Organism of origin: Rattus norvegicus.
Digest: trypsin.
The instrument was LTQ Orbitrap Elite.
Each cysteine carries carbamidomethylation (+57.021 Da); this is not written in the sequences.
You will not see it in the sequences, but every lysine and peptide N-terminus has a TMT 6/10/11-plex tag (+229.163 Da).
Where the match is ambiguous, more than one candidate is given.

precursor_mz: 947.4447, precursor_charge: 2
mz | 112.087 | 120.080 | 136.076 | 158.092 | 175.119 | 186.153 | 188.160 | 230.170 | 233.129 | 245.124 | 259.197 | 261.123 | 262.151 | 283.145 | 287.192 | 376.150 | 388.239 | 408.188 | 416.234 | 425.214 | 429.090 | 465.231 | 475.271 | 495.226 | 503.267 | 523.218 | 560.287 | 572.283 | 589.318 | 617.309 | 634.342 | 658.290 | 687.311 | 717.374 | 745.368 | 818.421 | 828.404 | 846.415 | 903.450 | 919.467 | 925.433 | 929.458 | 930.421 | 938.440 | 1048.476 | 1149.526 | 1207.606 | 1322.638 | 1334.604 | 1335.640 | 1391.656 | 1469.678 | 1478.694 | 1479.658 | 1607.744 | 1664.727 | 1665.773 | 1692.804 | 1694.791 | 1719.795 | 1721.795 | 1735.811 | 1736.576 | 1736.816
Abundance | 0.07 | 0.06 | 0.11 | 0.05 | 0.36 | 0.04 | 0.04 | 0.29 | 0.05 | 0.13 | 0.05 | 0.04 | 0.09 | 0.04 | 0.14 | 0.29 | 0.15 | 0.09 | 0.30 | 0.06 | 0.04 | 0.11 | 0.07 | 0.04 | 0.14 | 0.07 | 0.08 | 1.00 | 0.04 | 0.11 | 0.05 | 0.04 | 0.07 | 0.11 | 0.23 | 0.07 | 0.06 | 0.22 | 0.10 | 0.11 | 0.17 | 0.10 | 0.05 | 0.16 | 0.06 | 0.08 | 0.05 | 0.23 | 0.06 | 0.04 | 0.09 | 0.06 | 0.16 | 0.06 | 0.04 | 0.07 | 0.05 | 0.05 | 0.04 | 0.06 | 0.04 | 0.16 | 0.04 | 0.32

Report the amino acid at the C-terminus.
The residue is arginine (R).

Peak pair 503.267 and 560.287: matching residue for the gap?
The match is glycine (G): gap 57.020, residue mass 57.021.

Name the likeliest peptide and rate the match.
GESGGQTTPYDFYSR
Probability correct: 0.99

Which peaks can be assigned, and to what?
{"y(4)": 572.28, "y(1)": 175.12, "b(2)": 416.23, "internal PYD": 376.15, "whole tag": 230.17, "b(6)": 745.37, "b(7)": 846.42, "prec-H2O^2+": 938.44, "a(2)": 388.24, "b(1)": 287.19, "b(3)": 503.27, "y(2)-NH3": 245.12, "imm(Y)": 136.08, "b(5)": 617.31, "a(6)": 717.37, "b(8)-H2O": 929.46, "y(2)": 262.15, "y(3)-NH3": 408.19, "y(9)": 1149.53, "b(4)": 560.29, "imm(R-NH3)": 112.09, "a(7)": 818.42, "y(5)": 687.31, "a(3)": 475.27, "internal PYDF": 523.22, "y(8)": 1048.48, "y(11)": 1334.60, "b(7)-H2O": 828.40, "b(12)": 1469.68, "imm(F)": 120.08, "y(3)": 425.21, "y(1)-NH3": 158.09, "internal PY-CO": 233.13, "a(1)": 259.20, "internal PY": 261.12, "a(5)": 589.32}

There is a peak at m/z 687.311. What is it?
m/z 687.311 corresponds to y(5), i.e. the last 5 residues (DFYSR), charge 1+.